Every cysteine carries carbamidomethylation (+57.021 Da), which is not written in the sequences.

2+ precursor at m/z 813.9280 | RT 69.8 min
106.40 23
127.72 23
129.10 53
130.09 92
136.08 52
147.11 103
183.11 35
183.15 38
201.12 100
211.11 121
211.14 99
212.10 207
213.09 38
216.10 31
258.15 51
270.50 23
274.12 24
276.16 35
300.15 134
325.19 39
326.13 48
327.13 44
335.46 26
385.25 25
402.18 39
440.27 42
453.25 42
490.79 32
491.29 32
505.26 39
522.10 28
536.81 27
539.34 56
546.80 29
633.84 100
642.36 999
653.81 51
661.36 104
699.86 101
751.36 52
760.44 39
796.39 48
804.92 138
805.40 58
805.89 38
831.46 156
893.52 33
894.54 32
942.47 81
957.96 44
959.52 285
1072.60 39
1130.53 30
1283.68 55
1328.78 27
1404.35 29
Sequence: EVDPNIQAVRTQEK
Certainty: secure, 99%
PTMs: none
Monoisotopic mass: 1625.8373 Da
Share of listed intensity explained: 72%
Protein match: Keratin, type II cytoskeletal 8 (KRT8, P05787)
Residues: 79-92
Protein's organism: Homo sapiens
Observed mass: 1625.841 Da
Order not shown by the fragments: E1-V2, P4-N5, T11-Q12
Annotation: {"y1-H2O": 129.10, "y1-NH3": 130.09, "y1": 147.11, "a2": 201.12, "b2-H2O": 211.11, "int. PN": 212.10, "int. DP": 213.09, "y2-H2O": 258.15, "y2": 276.16, "int. PNI": 325.19, "b3-H2O": 326.13, "int. DPN": 327.13, "int. PNIQ": 453.25, "y4": 505.26, "y9 2+": 536.81, "y11-NH3 2+": 633.84, "y11 2+": 642.36, "y5": 661.36, "y12 2+": 699.86, "y6": 760.44, "b7": 796.39, "precursor-H2O 2+": 804.92, "precursor-NH3 2+": 805.40, "y7": 831.46, "y8": 959.52, "y9": 1072.60, "y11": 1283.68}

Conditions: The biological material was derived from Homo sapiens. Recorded for this sample: material: colorectal tissue, microdissected cells (FFPE); clinical group: adenoma. How were the ions fragmented? By HCD.